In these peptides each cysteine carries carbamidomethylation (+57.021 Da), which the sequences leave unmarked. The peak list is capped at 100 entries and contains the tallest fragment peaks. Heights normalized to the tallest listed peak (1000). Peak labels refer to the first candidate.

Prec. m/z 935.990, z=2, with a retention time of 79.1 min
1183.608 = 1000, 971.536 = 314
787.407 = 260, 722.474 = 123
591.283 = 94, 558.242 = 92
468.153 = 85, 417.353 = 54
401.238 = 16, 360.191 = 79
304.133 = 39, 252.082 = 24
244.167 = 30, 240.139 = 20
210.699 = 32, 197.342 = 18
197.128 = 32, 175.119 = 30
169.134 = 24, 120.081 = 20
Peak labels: 1183.61 -> y11; 971.54 -> y9; 787.41 -> y7; 591.28 -> y5; 360.19 -> internal PVY; 197.13 -> internal PV; 175.12 -> y1; 169.13 -> internal PV-CO; 120.08 -> imm(F)
Top hit: NLPVYTPDAIPVPGFDR (confidence 90%)
Modified residues: none
Formula: C87H131N21O25
Theoretical neutral mass: 1869.9625 Da
Matched intensity: 78%
Bonds covered: 5 of 16
Source protein: chorismate mutase (CHLRE_03g155200v5, A8J7L1)
Position in protein: 80-96
Species: Chlamydomonas reinhardtii
Observed mass: 1869.965 Da
Order not shown by the fragments: N1-T6, P7-D8, A9-I10, P11-V12, P13-D16

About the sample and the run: In terms of species, the sample is from Chlamydomonas reinhardtii. The study examines how UV-B exposure changes the proteome of the green alga Chlamydomonas reinhardtii, with attention to photoprotection and light-harvesting complex proteins. Cells were exposed to UV-B or kept under a UV-B-blocking filter, both under dim white light, for 16 h, in three biological replicates each. Recorded for this sample: material: cells, membrane-enriched pellet; treatment: UV-B; time: 16 h; medium: High Salt Medium. Digestion was done with trypsin. What were the spectra measured on? Q Exactive HF.